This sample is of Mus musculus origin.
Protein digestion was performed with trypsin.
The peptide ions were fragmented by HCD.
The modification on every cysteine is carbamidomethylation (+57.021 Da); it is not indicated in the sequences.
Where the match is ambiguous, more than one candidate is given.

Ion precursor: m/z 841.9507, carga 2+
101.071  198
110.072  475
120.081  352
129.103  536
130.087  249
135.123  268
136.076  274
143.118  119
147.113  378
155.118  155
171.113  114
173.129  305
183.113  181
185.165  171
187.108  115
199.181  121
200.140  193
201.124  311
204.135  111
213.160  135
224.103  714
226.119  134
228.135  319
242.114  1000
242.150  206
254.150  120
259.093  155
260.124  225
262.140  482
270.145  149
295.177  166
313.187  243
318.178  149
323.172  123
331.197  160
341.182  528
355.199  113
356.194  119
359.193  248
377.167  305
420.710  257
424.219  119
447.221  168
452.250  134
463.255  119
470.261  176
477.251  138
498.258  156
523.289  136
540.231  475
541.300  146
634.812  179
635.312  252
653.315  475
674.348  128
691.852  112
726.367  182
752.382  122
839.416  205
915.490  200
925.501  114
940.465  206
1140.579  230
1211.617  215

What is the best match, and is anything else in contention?
GTTVIASLTSVLYDDK
Est. probability: 99%

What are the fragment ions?
242.114 is b3-H2O, 129.103 is y1-H2O, 341.182 is b4-H2O, 262.140 is y2, 653.315 is y5, 540.231 is y4, 147.113 is y1, 377.167 is y3, 136.076 is imm. Y, 130.087 is y1-NH3, 359.193 is b4, 1140.579 is y10, 260.124 is b3, 1211.617 is y11, 940.465 is y8, 839.416 is y7, 331.197 is a4, 752.382 is y6, 463.255 is internal-SVLY

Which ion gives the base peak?
m/z 242.114 is b3-H2O: the first 3 residues (GTT), charge 1+ after loss of water.

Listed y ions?
y1, y2, y3, y4, y5, y6, y7, y8, y10 and y11.

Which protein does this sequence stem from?
unspecific monooxygenase (Cyp2c65, Q148B1), residues 384 to 399 (shared; other genes: 1).